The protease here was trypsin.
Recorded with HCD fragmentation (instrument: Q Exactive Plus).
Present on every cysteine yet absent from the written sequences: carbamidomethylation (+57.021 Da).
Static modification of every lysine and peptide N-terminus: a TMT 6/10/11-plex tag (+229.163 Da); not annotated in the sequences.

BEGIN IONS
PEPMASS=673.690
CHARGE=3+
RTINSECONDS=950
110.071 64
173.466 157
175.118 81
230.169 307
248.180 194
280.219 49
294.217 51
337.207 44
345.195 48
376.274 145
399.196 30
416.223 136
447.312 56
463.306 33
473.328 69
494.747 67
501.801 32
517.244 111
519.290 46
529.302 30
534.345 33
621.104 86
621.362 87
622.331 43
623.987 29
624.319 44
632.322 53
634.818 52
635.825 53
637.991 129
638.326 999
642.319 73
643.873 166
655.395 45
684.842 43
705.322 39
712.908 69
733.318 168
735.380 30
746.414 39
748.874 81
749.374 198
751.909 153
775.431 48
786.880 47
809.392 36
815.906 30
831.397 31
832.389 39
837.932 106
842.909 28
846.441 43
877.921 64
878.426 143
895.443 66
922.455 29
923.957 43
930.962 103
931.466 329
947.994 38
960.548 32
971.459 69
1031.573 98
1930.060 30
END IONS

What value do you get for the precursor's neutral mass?
Multiplying (m/z − 1.00728) by 3 gives a neutral mass of 2018.048 Da.

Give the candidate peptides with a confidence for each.
N[+0.9840]GDSEVRPFNPEAK
Est. probability: 99%
Not ruled out: none

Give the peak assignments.
y1 +K: 376.274
y2 +A: 447.312
y4²⁺ +PE: 337.207
y7 +PFN: 1031.573
y9²⁺ +VR: 643.873
y11²⁺ +SE: 751.909
y13²⁺ +GD: 837.932
b1 +N[+0.9840]: 345.195
b3 +GD: 517.244
b5 +SE: 733.318
b6 +V: 832.389
b7²⁺ +R: 494.747
b12²⁺: 786.880
y4-H2O: 655.395
b7-NH3: 971.459
a5: 705.322
tag ion: 230.169

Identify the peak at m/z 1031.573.
That's y7 at m/z 1031.573, in other words the last 7 residues (PFNPEAK), charge 1+.

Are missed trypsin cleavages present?
No, none.

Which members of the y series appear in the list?
y1, y2, y4, y7, y9, y11 and y13.